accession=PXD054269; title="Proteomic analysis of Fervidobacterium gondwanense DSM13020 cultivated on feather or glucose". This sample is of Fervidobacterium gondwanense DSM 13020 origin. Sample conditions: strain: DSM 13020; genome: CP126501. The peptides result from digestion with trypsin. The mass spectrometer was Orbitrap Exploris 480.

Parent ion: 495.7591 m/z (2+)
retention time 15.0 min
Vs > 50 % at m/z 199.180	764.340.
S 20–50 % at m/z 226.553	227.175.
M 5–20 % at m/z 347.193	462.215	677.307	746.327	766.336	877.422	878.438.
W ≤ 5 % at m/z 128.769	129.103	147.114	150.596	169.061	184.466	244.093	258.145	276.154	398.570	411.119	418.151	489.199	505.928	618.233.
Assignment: IINSSEAEK
Confidence in the match: 0.95
Molecular formula: C41H71N11O17
Theoretical neutral mass: 989.5029 Da
Precursor error: +0.7 ppm
Share of listed intensity explained: 70%
Cleavages seen: 5 of 8
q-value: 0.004
Source protein: Monosaccharide ABC transporter substrate-binding protein, CUT2 family (SAMN02745226_00333, A0A1M7RY77)
Protein positions: 185-193
Neutral mass: 989.504 Da
Stretches of unproven order: N3-E6
Peak assignments:
147.11 → y1
276.15 → y2
347.19 → y3
764.34 → y7
877.42 → y8
227.18 → b2
129.10 → y1-H2O
258.15 → y2-H2O
746.33 → y7-H2O
199.18 → a2